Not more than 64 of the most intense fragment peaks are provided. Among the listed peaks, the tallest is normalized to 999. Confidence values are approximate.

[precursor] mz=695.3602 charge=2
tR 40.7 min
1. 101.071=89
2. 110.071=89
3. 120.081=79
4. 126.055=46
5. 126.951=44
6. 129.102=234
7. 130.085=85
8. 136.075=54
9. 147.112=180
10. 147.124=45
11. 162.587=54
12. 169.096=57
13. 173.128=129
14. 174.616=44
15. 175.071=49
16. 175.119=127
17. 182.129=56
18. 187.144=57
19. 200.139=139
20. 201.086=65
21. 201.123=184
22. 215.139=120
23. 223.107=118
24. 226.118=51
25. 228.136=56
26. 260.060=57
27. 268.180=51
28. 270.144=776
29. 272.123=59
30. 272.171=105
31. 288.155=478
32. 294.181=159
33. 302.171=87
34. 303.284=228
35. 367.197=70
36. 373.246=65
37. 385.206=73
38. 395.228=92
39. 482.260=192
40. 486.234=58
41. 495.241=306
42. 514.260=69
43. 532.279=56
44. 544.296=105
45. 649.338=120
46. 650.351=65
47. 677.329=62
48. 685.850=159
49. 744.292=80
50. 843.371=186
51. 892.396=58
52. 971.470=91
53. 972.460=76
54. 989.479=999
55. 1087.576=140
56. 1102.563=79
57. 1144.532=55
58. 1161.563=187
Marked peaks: [(147.11, "y1 +K"), (649.34, "y5"), (989.48, "y8 +PQD"), (495.24, "y8++"), (1102.56, "y9 +I"), (175.07, "b2 +SS"), (288.16, "b3 +I"), (1144.53, "b10"), (129.10, "y1-H2O"), (130.09, "y1-NH3"), (971.47, "y8-H2O"), (972.46, "y8-NH3"), (486.23, "y8-H2O++"), (270.14, "b3-H2O"), (173.13, "int. SI-CO"), (201.12, "int. SI"), (226.12, "int. PQ"), (101.07, "Q immonium"), (110.07, "H immonium")]
Proposed peptides:
1. SSIIPQDHHEVK: high
Intensity explained: 54%
Species: Homo sapiens
Residues whose order the peaks leave open: P5-D7, H8-E10

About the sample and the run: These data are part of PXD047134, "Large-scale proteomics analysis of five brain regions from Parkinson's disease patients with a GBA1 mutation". Sample origin: Homo sapiens. Sample details: material: brain tissue; clinical group: idiopathic Parkinson's disease. Digest: trypsin. Data were collected with HCD fragmentation on Q Exactive HF.